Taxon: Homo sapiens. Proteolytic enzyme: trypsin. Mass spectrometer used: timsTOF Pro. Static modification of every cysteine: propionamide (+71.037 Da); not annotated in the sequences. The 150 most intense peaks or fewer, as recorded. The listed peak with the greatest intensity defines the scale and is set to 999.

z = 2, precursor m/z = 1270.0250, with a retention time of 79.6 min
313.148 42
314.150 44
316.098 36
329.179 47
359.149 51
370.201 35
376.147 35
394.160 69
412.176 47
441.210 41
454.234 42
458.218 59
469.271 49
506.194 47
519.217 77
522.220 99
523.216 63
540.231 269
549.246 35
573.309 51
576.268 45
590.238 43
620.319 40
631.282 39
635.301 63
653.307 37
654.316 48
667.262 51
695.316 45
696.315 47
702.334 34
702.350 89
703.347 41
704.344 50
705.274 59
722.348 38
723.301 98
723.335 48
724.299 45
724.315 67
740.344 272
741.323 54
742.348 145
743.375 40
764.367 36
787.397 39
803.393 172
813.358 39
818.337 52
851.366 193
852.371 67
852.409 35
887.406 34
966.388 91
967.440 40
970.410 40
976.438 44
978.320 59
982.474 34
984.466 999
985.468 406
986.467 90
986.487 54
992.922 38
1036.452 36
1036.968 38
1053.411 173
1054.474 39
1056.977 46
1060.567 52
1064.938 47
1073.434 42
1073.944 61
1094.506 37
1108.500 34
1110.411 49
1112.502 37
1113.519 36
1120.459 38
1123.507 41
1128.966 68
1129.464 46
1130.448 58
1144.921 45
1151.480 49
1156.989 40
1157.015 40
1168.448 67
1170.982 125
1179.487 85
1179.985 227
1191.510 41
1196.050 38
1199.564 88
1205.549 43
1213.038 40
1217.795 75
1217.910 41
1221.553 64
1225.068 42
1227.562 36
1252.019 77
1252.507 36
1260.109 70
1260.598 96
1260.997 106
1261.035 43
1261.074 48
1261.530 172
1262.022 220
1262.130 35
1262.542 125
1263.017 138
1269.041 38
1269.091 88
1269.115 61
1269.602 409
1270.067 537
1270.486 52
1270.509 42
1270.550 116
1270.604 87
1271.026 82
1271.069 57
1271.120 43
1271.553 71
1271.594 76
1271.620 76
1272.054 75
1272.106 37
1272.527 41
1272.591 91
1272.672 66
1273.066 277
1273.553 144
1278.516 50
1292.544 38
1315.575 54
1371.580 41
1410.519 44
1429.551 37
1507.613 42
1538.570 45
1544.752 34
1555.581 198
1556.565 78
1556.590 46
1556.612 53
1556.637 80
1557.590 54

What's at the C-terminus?
Y, that is, tyrosine.

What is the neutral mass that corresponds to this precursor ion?
Evaluating 2 × (m/z − 1.00728) gives 2538.035 Da.

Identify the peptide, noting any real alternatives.
LEEM(ox)GFQDSDGDSQPFSLQETY
Match confidence: secure, 99%

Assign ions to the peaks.
- 313.15: internal-SQP
- 394.16: y3-H2O
- 412.18: y3
- 519.22: b4
- 522.22: y4-H2O
- 540.23: y4
- 635.30: y5-H2O
- 653.31: y5
- 702.35: internal-PFSLQE
- 703.35: internal-PFSLQE 13C
- 722.35: y6-H2O
- 723.30: b6
- 724.30: b6 13C
- 740.34: y6
- 851.37: b7
- 852.37: b7 13C
- 887.41: y7
- 966.39: b8
- 967.44: y8-NH3
- 984.47: y8
- 985.47: y8 13C
- 986.47: y8 13C2
- 1053.41: b9
- 1094.51: y9-H2O
- 1168.45: b10
- 1199.56: y10
- 1261.04: parent-H2O++
- 1261.53: parent-NH3++
- 1262.02: parent-NH3++ 13C
- 1371.58: y12
- 1410.52: b13-NH3
- 1538.57: b14-NH3
- 1555.58: b14
- 1556.59: b14 13C
- 1556.64: y14-NH3
- 1557.59: b14 13C2